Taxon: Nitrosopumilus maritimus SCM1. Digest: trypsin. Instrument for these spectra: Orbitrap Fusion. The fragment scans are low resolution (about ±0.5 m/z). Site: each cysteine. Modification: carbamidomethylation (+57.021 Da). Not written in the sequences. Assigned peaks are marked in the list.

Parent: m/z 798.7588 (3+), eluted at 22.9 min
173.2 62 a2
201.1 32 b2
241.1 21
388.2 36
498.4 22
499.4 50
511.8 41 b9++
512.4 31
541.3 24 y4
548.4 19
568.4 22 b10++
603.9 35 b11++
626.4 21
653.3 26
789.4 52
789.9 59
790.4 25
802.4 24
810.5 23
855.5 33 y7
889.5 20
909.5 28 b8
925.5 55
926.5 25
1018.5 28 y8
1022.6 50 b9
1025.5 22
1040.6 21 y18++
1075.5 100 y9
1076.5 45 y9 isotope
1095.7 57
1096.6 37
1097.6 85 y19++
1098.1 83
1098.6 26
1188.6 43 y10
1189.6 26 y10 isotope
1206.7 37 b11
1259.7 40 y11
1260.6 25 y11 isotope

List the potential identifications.
TVNNVRPQIIALGYDQAHQEK
Confidence: almost certain